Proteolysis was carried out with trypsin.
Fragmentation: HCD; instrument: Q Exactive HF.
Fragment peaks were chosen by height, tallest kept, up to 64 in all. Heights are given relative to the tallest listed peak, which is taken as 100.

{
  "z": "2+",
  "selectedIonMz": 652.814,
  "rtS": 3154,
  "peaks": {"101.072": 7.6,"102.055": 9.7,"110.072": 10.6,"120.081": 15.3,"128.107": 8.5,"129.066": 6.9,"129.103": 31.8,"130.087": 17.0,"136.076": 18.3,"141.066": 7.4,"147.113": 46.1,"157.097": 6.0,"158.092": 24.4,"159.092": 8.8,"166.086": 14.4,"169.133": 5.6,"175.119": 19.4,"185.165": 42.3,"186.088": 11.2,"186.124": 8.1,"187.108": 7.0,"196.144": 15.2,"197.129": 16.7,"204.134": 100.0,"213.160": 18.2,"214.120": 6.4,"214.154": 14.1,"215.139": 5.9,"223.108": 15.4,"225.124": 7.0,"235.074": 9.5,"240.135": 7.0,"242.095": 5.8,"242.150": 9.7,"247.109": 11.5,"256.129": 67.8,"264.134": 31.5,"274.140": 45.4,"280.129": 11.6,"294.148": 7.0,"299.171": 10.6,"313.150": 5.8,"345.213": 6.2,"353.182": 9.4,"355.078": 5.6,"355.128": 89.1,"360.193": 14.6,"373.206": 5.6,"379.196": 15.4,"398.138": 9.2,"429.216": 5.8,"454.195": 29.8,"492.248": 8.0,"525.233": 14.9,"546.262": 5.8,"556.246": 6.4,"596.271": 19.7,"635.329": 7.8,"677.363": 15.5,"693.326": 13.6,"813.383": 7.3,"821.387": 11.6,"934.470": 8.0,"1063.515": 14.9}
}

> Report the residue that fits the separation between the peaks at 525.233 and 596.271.
Observed difference: 71.038. Matching residue: alanine (A). Residue mass: 71.037.

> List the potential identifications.
LVM(+15.99)SYVAAVC(+47.98)GK 90%

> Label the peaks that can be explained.
129.103 y1-H2O | 130.087 y1-NH3 | 136.076 immonium Y | 147.113 y1 | 185.165 a2 | 186.124 y2-H2O | 187.108 y2-NH3 | 204.134 y2 | 213.160 b2 | 242.150 int. VAA | 355.128 y3 | 360.193 b3 | 398.138 int. M(+15.99)SY | 429.216 b4-H2O | 454.195 y4 | 525.233 y5 | 596.271 y6

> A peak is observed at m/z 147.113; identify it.
At m/z 147.113: y1, corresponding to the last residue (K), charge 1+.

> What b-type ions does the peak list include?
b2 and b3.

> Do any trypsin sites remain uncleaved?
None present.

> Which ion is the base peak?
m/z 204.134 is labelled y2, which refers to the last 2 residues (GK), charge 1+.